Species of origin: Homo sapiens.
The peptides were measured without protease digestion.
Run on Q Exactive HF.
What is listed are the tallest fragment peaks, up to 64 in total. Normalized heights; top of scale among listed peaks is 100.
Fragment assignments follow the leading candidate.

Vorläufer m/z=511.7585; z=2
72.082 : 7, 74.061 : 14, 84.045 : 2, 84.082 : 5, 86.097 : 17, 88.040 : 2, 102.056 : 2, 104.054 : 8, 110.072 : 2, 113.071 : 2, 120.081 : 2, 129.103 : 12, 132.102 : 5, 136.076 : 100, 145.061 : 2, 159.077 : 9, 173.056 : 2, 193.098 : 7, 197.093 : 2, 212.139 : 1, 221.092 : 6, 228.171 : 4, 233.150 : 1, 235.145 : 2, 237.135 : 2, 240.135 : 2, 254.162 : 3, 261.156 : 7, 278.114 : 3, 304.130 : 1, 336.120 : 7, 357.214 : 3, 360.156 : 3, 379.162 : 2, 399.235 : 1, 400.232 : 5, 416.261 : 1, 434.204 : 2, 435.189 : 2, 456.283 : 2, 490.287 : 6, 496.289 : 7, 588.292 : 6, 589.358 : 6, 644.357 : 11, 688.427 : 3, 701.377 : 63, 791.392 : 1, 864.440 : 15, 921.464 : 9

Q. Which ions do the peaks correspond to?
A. {"136.076": "immonium Y", "701.377": "y6", "86.097": "immonium L/I", "864.440": "y7", "74.061": "a1", "644.357": "y5", "921.464": "y8", "159.077": "b2", "104.054": "immonium M", "193.098": "internal GY-CO", "496.289": "y4-NH3", "221.092": "internal GY", "132.102": "y1", "278.114": "internal GYG", "254.162": "internal PR", "379.162": "b4", "84.045": "immonium Q-NH3", "416.261": "y3", "304.130": "b3-H2O", "399.235": "y3-NH3"}

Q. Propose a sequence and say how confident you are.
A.
  TGYGMPRQI | 0.99
Another precursor seems to contribute: DGYVVKETI/2 at m/z 512.27, with b2 173.056, y2 233.150, b3 336.120, b4 435.189, y4 490.287, y5 589.358, y6 688.427, b7 791.392